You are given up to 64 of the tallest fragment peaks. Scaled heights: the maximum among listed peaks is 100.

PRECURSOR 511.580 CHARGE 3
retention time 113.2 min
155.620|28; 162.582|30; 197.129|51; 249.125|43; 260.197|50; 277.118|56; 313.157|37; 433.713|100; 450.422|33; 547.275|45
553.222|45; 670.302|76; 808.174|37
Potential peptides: {"EFYNYANEELLK": "fairly high"}
Mods: none
Molecular formula: C71H101N15O23
Share of listed intensity explained: 31%
Backbone bonds with an ion: 3 of 11
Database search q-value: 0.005
Source protein: ATPase dynein-related AAA domain-containing protein (aq_2011, O67811)
Protein's organism: Aquifex aeolicus
Precursor neutral mass: 1531.718 Da
Order not shown by the fragments: E1-F2, N4-L10, L11-K12
Matched peaks: {"y2": 260.197, "y9^2": 547.275, "b2": 277.118, "a2": 249.125}

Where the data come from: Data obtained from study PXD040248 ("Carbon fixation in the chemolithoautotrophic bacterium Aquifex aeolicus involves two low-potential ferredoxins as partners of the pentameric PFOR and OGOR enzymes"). Origin (species): Aquifex aeolicus. Sample details: strain: VF5; material: cells; medium: SME mineral medium with H2/CO2 and thiosulfate; time: late exponential phase; extract: soluble fraction. Digestion: trypsin. Fragmentation: HCD; instrument: Q Exactive.